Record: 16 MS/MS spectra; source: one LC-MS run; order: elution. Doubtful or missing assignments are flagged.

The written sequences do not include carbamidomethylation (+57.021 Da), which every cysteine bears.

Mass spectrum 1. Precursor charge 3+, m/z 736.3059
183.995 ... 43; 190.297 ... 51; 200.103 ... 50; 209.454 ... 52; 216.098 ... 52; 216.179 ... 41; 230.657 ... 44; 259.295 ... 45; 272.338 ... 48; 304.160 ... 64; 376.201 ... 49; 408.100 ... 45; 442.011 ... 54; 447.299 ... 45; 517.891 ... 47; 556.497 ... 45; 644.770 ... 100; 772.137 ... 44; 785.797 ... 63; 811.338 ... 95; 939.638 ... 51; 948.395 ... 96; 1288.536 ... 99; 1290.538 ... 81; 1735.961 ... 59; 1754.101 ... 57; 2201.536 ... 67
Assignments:
644.77  y10++
1288.54  y10+
948.40  y7+
811.34  y6+
304.16  y2+
216.10  internal SGA
200.10  internal AAG
Possible sequences:
#1 AAAGGSSGASSDPENHFACEER (0.60)

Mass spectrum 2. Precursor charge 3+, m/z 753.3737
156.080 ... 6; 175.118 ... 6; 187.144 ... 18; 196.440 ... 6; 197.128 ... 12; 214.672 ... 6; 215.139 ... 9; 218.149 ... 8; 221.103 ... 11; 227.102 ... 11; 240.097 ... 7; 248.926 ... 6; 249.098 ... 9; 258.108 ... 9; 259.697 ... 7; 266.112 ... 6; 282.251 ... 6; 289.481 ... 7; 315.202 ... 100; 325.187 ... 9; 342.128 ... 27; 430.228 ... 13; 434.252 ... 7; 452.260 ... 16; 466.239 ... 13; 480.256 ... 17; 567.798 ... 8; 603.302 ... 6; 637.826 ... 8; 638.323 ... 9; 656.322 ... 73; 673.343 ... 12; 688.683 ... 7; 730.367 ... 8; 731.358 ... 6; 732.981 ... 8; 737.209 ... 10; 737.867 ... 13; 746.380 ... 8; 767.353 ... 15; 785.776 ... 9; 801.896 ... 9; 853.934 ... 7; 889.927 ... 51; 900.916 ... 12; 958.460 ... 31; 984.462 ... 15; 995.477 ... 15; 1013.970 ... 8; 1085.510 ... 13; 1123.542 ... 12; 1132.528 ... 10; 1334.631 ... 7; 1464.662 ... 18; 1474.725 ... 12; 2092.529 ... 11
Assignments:
315.20  y3+
656.32  y6+
889.93  y16++
958.46  y17++
342.13  internal PED
187.14  a2+
480.26  b4+
452.26  a4+
984.46  y9+
767.35  y7-NH3+
430.23  y4+
466.24  internal PRPD
737.87  b13++
1085.51  y10+
197.13  b2-H2O+
673.34  b12++
1474.73  b13+
227.10  internal PE
638.32  b11++ M+1
801.90  b14++
258.11  internal EQ
325.19  b3-H2O+
215.14  b2+
218.15  y2+
637.83  b11++
1013.97  y18-NH3++
240.10  internal EQ-H2O
Possible sequences:
#1 LTQHPRPDVETAEQPEDPAK (0.99)
Explained intensity: 69%
Protein: Putative zinc finger protein 66 (znf576.2, A0A671XIS4)
Residues: 169-188

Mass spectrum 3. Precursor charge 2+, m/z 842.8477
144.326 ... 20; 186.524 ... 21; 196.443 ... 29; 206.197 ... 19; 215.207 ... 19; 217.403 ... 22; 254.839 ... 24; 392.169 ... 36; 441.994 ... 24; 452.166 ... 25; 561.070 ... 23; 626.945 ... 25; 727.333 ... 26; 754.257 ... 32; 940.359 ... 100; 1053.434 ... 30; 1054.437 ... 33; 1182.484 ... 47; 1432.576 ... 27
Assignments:
940.36  y8+
1182.48  y10+
392.17  y3+
1054.44  y9+ M+1
754.26  y6+
1053.43  y9+
Possible sequences:
#1 TGQSEELVSCSDCGR (0.90)
Explained intensity: 48%

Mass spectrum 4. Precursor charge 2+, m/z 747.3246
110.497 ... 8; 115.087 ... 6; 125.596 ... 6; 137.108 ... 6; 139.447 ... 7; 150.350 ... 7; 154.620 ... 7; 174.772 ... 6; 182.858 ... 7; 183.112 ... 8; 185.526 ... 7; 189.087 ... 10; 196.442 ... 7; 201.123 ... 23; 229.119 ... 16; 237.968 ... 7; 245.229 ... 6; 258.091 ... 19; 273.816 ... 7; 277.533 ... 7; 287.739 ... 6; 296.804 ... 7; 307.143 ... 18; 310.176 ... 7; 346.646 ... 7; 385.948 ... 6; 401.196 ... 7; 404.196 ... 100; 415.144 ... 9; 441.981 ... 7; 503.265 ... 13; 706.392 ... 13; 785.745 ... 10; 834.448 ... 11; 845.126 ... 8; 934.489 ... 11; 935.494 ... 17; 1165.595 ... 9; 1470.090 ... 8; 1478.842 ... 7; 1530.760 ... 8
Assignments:
404.20  y3+
307.14  y2+
503.27  y4+
189.09  a2+
415.14  b4-H2O+
Possible sequences:
#1 DTSEDSEQVVPCK (0.90)
Explained intensity: 32%
Protein: non-specific serine/threonine protein kinase (SLK, A0A671WEK7)
Residues: 650-662

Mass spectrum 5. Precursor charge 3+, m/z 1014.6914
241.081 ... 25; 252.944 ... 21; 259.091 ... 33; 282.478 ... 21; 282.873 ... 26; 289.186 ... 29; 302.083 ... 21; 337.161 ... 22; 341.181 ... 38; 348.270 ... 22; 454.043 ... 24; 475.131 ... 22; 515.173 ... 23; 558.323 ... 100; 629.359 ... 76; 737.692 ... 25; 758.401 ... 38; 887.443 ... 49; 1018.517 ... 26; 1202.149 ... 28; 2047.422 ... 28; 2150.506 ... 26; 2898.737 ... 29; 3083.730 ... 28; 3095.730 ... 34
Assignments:
558.32  y6+
629.36  y7+
887.44  y9+
341.18  internal APAT
758.40  y8+
259.09  b2+
289.19  y3+
241.08  b2-H2O+
475.13  internal EDDD
Possible sequences:
#1 EESEEDDDDEDDEDDDEEEEAPATAAK (0.60)

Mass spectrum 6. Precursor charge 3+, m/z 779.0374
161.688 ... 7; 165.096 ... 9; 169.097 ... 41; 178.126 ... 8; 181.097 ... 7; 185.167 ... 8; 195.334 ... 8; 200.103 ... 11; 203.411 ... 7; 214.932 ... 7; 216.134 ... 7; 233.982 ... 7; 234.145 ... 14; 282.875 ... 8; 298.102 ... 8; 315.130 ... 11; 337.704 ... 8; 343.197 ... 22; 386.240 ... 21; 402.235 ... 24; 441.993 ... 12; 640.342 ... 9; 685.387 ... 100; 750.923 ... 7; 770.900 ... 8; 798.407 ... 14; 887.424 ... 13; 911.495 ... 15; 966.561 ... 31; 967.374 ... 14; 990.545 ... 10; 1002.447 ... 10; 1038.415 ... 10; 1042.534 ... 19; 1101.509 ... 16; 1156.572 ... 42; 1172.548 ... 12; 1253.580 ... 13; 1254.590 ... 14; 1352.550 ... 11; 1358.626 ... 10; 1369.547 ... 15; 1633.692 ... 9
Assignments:
685.39  y7+
966.56  y10+
343.20  y7++
386.24  y4+
1369.55  b13+
967.37  b9+
315.13  internal GGEA
200.10  b2+
1038.42  b10+
1633.69  b16-NH3+
640.34  y13-H2O++
Possible sequences:
#1 AQEEEHGGEATETPAIPTTPAAK (0.90)
Explained intensity: 39%
Protein: ASPSCR1 tether for SLC2A4, UBX domain containing (aspscr1, A0A671TLF3)
Residues: 173-195

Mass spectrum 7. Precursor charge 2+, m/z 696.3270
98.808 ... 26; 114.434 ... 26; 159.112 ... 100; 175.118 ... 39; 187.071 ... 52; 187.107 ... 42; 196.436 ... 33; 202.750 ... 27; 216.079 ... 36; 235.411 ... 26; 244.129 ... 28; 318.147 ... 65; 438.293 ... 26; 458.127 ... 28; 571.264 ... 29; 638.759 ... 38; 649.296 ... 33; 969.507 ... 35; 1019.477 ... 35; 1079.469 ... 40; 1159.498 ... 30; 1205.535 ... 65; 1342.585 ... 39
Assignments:
159.11  a2+
1205.54  y10+
187.11  b2+
175.12  y1+
1019.48  y8+
649.30  y5+
244.13  b3+
Possible sequences:
#1 SVGELQEMEVDR (0.90)
Explained intensity: 38%
Protein: Protein phosphatase 1 regulatory subunit 7 (ppp1r7, A0A671UUD8)
Residues: 40-51

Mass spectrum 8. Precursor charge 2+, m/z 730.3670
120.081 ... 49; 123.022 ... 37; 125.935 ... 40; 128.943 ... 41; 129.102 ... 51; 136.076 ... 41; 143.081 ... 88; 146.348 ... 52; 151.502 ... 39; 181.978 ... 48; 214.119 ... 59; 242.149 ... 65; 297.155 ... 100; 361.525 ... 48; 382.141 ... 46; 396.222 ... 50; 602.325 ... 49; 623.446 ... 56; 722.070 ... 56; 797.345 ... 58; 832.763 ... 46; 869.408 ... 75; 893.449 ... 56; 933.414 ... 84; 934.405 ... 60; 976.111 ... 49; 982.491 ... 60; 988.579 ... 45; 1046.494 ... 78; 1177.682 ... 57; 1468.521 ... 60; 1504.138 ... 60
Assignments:
297.16  b4-H2O+
143.08  b2+
933.41  y7+
1046.49  y8+
214.12  b3+
129.10  y1-H2O+
396.22  b5-H2O+
120.08  imm(F)
136.08  imm(Y)
Possible sequences:
#1 AAATVLSNM[Oxidation]FQYK (0.90)
Explained intensity: 33%
Protein: Plakophilin 3a (PKP3, A0A671U3G5)
Residues: 816-828

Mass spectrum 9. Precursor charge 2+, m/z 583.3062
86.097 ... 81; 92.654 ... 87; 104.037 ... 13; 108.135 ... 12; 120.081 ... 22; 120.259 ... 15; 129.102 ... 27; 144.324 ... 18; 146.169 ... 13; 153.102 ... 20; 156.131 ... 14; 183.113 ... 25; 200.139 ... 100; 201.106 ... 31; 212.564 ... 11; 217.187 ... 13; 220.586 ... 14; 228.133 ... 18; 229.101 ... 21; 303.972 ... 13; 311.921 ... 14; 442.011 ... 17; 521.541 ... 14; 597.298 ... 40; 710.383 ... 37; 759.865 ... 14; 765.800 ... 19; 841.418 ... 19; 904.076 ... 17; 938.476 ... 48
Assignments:
200.14  a2+
86.10  imm(L/I)
938.48  y8+
597.30  y5+
710.38  y6+
201.11  internal PM-CO
229.10  internal PM
841.42  y7+
228.13  b2+
Possible sequences:
#1 NIPMLYTASR (0.90)
Explained intensity: 49%
Protein: Catenin alpha-1 (ctnna1, A0A671TZE5)
Residues: 285-294

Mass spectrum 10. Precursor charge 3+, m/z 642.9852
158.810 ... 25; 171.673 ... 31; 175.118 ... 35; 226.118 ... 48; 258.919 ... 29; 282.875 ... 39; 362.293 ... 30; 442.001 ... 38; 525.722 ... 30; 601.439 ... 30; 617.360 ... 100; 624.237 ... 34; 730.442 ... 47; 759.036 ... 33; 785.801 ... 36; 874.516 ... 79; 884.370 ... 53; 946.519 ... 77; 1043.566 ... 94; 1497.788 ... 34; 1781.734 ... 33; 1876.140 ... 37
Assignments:
617.36  y5+
1043.57  y9+
946.52  y8+
884.37  b9+
730.44  y6+
175.12  y1+
624.24  b7-H2O+
525.72  b11-H2O++
Possible sequences:
#1 GSDHSASLEPSELTELVR (0.90)
Explained intensity: 47%
Protein: N-acetylneuraminate-9-phosphate synthase (NANS, A0A671UX62)
Residues: 247-264

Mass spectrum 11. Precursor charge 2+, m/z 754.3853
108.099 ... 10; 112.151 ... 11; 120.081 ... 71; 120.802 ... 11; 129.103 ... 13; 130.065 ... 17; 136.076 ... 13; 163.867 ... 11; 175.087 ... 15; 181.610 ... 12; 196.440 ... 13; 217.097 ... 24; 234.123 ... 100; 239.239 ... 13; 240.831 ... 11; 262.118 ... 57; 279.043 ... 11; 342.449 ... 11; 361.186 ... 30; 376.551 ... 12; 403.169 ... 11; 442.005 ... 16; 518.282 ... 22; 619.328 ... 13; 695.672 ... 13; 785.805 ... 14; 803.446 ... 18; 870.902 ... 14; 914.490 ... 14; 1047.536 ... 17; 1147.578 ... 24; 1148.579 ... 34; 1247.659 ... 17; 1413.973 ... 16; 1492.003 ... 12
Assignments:
234.12  a2+
120.08  imm(F)
262.12  b2+
1148.58  y10+ M+1
361.19  b3+
1147.58  y10+
518.28  y4+
803.45  y7+
129.10  y1-H2O+
619.33  y5+
Possible sequences:
#1 NFVTDQLATLEEK (0.90)
Explained intensity: 53%
Protein: Receptor expression-enhancing protein (zgc:101744, A0A671VCX6)
Residues: 16-28

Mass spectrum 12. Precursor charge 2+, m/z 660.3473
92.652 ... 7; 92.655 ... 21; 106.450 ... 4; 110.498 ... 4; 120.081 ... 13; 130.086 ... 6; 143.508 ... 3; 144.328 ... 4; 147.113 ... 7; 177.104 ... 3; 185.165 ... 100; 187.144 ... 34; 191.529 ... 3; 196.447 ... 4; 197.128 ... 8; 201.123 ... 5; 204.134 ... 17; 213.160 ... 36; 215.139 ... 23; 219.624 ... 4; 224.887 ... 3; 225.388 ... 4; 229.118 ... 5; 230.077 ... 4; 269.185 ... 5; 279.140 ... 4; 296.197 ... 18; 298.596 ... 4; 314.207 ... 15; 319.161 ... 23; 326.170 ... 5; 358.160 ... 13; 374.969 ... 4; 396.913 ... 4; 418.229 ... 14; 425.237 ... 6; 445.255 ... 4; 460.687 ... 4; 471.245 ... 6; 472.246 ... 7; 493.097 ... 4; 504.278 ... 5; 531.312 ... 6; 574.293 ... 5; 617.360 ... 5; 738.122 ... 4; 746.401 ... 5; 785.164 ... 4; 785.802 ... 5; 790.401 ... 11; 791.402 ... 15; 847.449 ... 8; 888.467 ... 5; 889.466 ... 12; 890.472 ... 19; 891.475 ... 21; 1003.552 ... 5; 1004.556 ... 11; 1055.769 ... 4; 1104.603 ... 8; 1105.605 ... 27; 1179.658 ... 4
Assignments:
120.08  imm(F)
847.45  y8+
197.13  a2+
147.11  y1+
130.09  y1-NH3+
326.17  b3+
504.28  y5+
746.40  y7+
617.36  y6+
201.12  y2-NH3+
Possible sequences:
#1 [Gln->pyro-Glu]-QLTFTEIAQSAK (0.90)
Explained intensity: 10%
Protein: 26S proteasome non-ATPase regulatory subunit 13 (PSMD13, A0A671WTY6)
Residues: 292-303

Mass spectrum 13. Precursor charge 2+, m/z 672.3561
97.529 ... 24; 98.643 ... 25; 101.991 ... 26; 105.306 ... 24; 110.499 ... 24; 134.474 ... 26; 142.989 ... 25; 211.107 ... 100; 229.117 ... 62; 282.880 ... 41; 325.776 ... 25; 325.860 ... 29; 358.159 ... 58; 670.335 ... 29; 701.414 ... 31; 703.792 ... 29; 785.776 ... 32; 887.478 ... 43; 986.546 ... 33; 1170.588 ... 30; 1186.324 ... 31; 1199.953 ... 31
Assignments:
211.11  b2-H2O+
229.12  b2+
358.16  b3+
887.48  y8+
986.55  y9+
701.41  y6+
Possible sequences:
#1 [Acetyl]-SVEVDALLQEAK (0.90)
Explained intensity: 42%
Protein: Cytokine receptor-like factor 3 (LOC115575493, A0A671X5X8)
Residues: 2-13

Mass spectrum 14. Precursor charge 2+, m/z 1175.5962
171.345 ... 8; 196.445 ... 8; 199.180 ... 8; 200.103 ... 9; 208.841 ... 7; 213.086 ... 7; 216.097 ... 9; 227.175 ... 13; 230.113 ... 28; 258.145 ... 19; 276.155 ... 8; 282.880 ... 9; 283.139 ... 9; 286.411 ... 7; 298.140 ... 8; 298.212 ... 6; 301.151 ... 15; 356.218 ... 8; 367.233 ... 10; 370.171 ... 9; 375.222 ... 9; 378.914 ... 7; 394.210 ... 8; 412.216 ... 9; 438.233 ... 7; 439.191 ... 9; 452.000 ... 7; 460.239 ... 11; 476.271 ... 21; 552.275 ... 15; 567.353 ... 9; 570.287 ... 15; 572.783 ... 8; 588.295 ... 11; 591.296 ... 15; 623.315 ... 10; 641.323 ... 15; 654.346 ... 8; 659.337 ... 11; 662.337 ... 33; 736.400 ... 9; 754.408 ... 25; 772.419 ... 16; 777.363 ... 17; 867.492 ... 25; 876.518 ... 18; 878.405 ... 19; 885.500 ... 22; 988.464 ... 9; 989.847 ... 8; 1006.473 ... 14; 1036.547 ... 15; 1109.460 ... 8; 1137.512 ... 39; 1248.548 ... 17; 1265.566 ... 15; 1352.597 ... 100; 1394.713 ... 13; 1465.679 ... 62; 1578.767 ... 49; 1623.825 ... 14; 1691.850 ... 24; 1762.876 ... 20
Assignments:
1352.60  y12+
1465.68  y13+
1578.77  y14+
1137.51  y10+
662.34  y6+
230.11  b2+
754.41  b8-H2O+
867.49  b9-H2O+
1691.85  y15+
885.50  b9+
476.27  y4+
1762.88  y16+
258.15  y2-H2O+
878.41  y8+
777.36  y7+
1248.55  y11-NH3+
772.42  b8+
641.32  b7-H2O+
1265.57  y11+
570.29  b6-H2O+
301.15  b3+
591.30  y5+
1006.47  y9+
227.18  internal LL
659.34  b7+
588.30  b6+
375.22  y3+
216.10  internal SQ
200.10  internal QA
283.14  b3-H2O+
988.46  y9-H2O+
370.17  b4-H2O+
199.18  internal LL-CO
276.16  y2+
213.09  b2-NH3+
298.21  internal LAL
Possible sequences:
#1 TQASSLALLISQMQTDADTVEK (0.99)
Explained intensity: 74%
Protein: Envoplakin a (evpla, A0A671YGU6)
Residues: 19-40

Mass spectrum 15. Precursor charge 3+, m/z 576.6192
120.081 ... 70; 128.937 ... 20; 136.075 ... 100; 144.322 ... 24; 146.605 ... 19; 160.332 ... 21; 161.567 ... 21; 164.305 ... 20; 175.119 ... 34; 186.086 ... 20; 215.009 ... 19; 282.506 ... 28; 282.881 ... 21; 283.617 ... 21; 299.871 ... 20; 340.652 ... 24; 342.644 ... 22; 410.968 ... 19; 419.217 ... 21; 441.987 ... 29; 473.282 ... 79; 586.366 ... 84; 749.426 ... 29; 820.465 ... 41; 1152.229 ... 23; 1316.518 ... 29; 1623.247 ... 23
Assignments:
136.08  imm(Y)
586.37  y5+
473.28  y4+
120.08  imm(F)
820.47  y7+
175.12  y1+
749.43  y6+
186.09  internal AN
Possible sequences:
#1 SNIDAMFEAYIANLR (0.90)
Explained intensity: 52%
Protein: Keratin 5 (LOC115584555, A0A671UA90)
Residues: 201-215

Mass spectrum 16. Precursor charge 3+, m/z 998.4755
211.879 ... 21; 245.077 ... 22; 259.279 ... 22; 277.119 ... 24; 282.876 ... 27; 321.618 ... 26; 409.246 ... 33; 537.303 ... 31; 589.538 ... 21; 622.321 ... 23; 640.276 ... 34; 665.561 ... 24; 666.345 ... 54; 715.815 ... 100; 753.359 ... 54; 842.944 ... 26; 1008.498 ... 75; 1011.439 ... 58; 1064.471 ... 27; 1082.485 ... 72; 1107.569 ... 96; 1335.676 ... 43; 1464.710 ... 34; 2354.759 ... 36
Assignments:
1107.57  y9+
1008.50  y8+
1082.49  b11+
1011.44  b10+
666.35  y5+
753.36  b8+
1335.68  y11+
1464.71  y12+
640.28  b7+
409.25  y3+
537.30  y4+
1064.47  b11-H2O+
245.08  internal ED
Possible sequences:
#1 MPDGPAALEEAYNAVEDIVNEVEQYVK (0.90)
Explained intensity: 64%
Protein: Cytoplasmic dynein 1 heavy chain 1 (DYNC1H1, A0A671V6I0)
Residues: 1024-1050

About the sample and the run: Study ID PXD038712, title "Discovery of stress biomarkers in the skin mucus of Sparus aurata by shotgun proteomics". Sample organism: Sparus aurata. The sample: material: skin mucus; treatment: hypoxia. Digestion of the proteins employed trypsin. The mass spectrometer used for acquisition was Q Exactive.